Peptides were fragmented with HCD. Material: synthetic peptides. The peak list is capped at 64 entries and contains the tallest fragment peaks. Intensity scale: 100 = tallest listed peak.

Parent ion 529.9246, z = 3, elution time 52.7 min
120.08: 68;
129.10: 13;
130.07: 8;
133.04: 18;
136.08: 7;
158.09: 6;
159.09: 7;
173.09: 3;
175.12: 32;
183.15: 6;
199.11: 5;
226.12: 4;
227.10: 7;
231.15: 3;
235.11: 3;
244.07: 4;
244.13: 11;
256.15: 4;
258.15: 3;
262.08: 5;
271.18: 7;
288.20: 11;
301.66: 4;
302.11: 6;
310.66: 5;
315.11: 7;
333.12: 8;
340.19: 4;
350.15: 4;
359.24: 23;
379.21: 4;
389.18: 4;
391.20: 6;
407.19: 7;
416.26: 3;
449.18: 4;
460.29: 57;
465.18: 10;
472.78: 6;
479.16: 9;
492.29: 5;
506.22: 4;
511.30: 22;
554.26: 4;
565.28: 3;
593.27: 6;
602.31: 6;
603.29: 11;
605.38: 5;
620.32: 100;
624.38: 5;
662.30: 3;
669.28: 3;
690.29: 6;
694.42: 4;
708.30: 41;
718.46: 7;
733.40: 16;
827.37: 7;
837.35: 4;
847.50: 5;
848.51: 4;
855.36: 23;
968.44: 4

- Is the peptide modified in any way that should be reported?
  Yes, list carbamidomethylation on C8.

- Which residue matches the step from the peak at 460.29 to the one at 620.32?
  The separation is 160.03, consistent with cysteine (C) with carbamidomethylation at residue mass 160.03.

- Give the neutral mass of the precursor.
  The neutral mass is 1586.752 Da, from (m/z − 1.00728) × 3.

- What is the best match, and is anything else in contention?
  1. KDYWDFLC(+57.02)TALR	0.99

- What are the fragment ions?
  120.08 is F immonium; 133.04 is C(cam) immonium; 136.08 is Y immonium; 158.09 is y1-NH3; 159.09 is W immonium; 173.09 is TA internal; 175.12 is y1; 226.12 is b2-H2O; 227.10 is b2-NH3; 244.07 is C(+57.02)T-H2O internal; 244.13 is b2; 262.08 is C(+57.02)T internal; 271.18 is y2-NH3; 288.20 is y2; 301.66 is y5-H2O++; 302.11 is WD internal; 310.66 is y5++; 315.11 is C(+57.02)TA-H2O internal; 333.12 is C(+57.02)TA internal; 350.15 is YW internal; 359.24 is y3; 389.18 is b3-H2O; 407.19 is b3; 449.18 is WDF internal; 460.29 is y4; 465.18 is DYW internal; 565.28 is a4; 593.27 is b4; 602.31 is y5-H2O; 603.29 is y5-NH3; 620.32 is y5; 690.29 is b5-H2O; 708.30 is b5; 733.40 is y6; 827.37 is a6; 837.35 is b6-H2O; 855.36 is b6; 968.44 is b7

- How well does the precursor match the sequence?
  The mass error is -2.0 ppm, as the calculated m/z is 529.9257.

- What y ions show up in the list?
  y1, y2, y3, y4, y5 and y6.